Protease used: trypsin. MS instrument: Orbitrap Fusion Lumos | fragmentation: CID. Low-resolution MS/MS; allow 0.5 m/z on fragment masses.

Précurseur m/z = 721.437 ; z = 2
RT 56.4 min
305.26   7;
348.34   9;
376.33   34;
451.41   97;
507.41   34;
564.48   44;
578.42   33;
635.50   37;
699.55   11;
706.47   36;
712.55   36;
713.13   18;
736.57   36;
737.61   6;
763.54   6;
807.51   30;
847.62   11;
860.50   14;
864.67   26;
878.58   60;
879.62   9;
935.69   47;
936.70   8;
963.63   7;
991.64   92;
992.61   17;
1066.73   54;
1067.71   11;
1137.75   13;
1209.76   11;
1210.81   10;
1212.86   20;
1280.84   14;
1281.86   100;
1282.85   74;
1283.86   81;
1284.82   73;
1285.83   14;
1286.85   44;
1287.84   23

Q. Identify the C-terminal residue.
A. Lysine, written K.

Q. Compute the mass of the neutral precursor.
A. In daltons, 1440.859, from (m/z − 1.00728) × 2.

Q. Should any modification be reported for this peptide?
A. Yes, the peptide is modified: a TMTpro tag on the N-terminus and a TMTpro tag on K8.

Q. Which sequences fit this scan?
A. [TMTpro]-AMAQTAIK[TMTpro]
Estimated confidence: near certain
Not ruled out: none

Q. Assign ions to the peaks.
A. a1 = 348.34, b1 = 376.33, y1 = 451.41, b2 = 507.41, y2 = 564.48, b3 = 578.42, y3 = 635.50, b4 = 706.47, precursor-H2O++ = 712.55, y4 = 736.57, y4 isotope = 737.61, b5 = 807.51, y5-NH3 = 847.62, b6-H2O = 860.50, y5 = 864.67, b6 = 878.58, b6 isotope = 879.62, y6 = 935.69, y6 isotope = 936.70, a7 = 963.63, b7 = 991.64, b7 isotope = 992.61, y7 = 1066.73, y7 isotope = 1067.71